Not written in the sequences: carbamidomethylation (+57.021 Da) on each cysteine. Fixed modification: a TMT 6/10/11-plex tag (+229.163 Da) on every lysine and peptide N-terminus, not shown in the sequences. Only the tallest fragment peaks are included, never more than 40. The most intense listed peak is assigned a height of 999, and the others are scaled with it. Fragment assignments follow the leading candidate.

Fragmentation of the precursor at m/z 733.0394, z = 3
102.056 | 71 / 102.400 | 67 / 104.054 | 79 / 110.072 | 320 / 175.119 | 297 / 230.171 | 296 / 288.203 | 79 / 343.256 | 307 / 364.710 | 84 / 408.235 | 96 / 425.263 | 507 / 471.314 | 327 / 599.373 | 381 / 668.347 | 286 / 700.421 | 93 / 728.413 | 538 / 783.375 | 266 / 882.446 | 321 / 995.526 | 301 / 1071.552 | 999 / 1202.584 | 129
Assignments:
175.119  y1
288.203  y2
425.263  y3
668.347  y5
783.375  y6
882.446  y7
995.526  y8
343.256  b1
471.314  b2
599.373  b3
728.413  b4
1071.552  b7
1202.584  b8
408.235  y3-NH3
700.421  a4
102.056  immonium E
104.054  immonium M
110.072  immonium H
230.171  tag ion
Suggested sequence: LQQELDDMLVDQDHLR [99%]
Mods: only the fixed ones | Molecular formula: C90[13C]4H154N25[15N]O32S | Theoretical neutral mass: 2196.1048 Da | Precursor mass error: -3.8 ppm | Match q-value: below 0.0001 | Observed mass: 2196.096 Da | Residues whose order the peaks leave open: L5-D7, Q12-D13

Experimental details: This one is from Danio rerio. Conditions of this sample: material: testis; time: 21 days exposure. Enzyme used for proteolysis: trypsin. Instrument used: Q Exactive.